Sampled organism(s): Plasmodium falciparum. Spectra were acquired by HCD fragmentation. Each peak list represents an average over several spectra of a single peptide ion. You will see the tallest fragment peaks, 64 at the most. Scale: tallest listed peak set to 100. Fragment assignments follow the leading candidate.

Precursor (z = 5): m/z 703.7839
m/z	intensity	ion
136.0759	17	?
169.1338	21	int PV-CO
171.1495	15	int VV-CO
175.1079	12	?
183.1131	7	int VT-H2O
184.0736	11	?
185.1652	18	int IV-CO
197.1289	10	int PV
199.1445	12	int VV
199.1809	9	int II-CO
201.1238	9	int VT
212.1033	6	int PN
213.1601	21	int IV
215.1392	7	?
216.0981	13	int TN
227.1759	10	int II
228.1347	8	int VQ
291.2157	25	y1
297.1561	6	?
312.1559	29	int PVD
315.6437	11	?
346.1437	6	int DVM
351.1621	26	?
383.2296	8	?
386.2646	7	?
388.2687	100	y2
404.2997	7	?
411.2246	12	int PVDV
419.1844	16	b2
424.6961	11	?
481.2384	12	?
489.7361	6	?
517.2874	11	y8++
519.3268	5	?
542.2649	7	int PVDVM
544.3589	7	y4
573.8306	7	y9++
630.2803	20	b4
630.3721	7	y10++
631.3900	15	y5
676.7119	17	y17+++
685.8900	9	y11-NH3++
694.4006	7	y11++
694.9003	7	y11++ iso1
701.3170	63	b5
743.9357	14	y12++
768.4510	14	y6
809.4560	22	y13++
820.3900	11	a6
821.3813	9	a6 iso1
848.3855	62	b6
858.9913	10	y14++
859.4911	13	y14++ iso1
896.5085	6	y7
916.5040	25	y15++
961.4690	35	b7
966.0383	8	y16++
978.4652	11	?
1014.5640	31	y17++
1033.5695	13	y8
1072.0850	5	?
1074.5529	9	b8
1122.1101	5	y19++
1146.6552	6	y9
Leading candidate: (itraq4)-NC(cam)PNAFIIVVTNPVDVMVQLLHQHSGVPK(itraq4)
Estimated probability: 0.99
Modifications: an iTRAQ 4-plex tag on the N-terminus, carbamidomethylation on C2 and an iTRAQ 4-plex tag on K29 | Elemental formula: C152[13C]6H256N42[15N]2O42S2 | Calculated monoisotopic mass: 3513.8832 Da | Explained intensity: 84% | Order not fixed by the main ion series: N1-C2, P3-N4, T11-N12, G26-V27